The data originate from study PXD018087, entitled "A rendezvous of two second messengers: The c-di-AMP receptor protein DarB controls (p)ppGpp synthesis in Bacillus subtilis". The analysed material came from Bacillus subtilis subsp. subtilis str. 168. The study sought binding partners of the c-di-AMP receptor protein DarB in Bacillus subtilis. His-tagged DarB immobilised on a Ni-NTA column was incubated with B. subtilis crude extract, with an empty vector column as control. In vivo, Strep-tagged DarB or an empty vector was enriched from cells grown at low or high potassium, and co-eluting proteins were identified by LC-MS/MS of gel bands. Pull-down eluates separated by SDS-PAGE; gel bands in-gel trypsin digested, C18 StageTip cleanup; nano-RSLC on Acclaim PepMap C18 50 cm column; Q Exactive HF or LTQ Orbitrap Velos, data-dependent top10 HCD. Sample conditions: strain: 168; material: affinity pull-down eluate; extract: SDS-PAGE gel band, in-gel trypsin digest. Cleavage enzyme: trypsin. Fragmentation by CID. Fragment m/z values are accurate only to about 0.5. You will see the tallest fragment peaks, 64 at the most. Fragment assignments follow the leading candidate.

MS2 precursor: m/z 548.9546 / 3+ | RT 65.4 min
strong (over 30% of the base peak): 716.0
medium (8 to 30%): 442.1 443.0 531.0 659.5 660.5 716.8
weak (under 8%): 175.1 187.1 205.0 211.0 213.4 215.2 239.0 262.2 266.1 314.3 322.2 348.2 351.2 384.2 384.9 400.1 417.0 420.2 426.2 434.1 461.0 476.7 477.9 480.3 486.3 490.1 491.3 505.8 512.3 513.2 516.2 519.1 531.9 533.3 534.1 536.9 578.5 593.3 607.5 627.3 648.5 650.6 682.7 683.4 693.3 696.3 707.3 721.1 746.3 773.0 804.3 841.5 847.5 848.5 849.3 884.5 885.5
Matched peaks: {"420.2": "y7^2", "476.7": "y8^2 +I", "659.5": "y11^2 +YSD", "716.0": "y12^2 +L", "215.2": "b2 +TL", "491.3": "b4 +LY", "443.0": "b8-H2O^2"}
Plausible peptides: {"TLLYSDIPDHETLK": 0.99}
PTMs: none | Elemental formula: C74H117N17O25 | Precursor error: +0.8 ppm | Cleavages seen: 5 of 13 | Protein match: Replication restart protein PriA (priA, P94461) | Protein positions: 137-150 | Organism: Bacillus subtilis | Neutral mass: 1643.842 Da | Stretches of unproven order: T1-L2, S5-D6, P8-K14